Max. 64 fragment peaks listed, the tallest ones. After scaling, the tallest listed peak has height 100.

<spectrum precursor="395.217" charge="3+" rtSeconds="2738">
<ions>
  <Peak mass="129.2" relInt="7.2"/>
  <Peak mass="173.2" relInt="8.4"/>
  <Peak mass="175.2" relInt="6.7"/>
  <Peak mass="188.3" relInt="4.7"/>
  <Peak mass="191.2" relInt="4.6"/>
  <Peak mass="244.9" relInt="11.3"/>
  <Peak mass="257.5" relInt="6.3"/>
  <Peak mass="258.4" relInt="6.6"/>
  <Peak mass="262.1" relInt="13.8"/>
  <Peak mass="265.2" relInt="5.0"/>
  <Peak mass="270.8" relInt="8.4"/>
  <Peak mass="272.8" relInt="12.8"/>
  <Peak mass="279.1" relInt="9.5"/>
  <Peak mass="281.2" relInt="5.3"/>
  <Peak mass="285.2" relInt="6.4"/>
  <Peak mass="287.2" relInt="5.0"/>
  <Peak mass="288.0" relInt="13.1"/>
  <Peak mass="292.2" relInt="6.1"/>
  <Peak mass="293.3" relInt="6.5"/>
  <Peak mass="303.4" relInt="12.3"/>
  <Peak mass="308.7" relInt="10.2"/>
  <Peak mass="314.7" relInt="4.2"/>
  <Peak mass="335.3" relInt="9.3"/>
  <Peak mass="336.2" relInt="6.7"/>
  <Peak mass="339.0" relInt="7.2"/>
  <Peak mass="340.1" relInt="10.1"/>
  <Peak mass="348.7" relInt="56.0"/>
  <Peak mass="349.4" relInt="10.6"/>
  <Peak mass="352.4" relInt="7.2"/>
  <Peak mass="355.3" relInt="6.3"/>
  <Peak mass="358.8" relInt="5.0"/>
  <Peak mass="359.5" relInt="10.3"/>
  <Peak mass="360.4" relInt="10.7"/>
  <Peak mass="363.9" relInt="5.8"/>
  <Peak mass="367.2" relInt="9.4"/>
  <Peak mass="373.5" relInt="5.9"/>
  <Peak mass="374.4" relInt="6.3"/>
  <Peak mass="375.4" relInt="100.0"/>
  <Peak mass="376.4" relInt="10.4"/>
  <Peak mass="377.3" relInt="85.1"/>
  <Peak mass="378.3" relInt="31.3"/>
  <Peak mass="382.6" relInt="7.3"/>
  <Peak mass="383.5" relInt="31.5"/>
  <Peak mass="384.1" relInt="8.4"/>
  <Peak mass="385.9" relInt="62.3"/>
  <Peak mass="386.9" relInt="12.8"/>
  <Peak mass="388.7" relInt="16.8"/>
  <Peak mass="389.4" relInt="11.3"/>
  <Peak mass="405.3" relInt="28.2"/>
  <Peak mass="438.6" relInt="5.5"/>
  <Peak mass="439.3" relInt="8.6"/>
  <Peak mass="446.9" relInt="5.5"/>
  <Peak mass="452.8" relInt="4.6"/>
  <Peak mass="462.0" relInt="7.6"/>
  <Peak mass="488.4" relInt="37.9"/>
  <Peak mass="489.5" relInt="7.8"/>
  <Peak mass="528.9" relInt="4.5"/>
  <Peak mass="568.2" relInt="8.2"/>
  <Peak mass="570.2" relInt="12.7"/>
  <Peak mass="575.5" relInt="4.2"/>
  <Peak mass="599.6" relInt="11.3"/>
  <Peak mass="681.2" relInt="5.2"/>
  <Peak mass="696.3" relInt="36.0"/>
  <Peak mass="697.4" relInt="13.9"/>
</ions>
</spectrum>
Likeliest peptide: KYFEQLIDK
Confidence: almost certain, 99%
Modifications: none
Calculated monoisotopic mass: 1182.6285 Da
Explained intensity: 40%
Bonds covered: 6 of 8
Residues whose order the peaks leave open: K1-Y2, D8-K9
Ions assigned: 129.2 = y1-H2O; 244.9 = y4²⁺; 262.1 = y2; 292.2 = b2; 308.7 = y5²⁺; 348.7 = b5²⁺; 375.4 = y3; 376.4 = y3 M+1; 405.3 = b6²⁺; 439.3 = b3; 446.9 = y7²⁺; 462.0 = b7²⁺; 488.4 = y4; 489.5 = y4 M+1; 568.2 = b4; 696.3 = b5; 697.4 = b5 M+1

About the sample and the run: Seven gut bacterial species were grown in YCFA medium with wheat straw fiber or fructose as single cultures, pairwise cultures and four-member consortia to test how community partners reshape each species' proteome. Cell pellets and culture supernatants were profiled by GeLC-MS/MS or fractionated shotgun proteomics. The sample was digested using trypsin. Peptides were fragmented with CID. The fragment scans are low resolution (about ±0.5 m/z).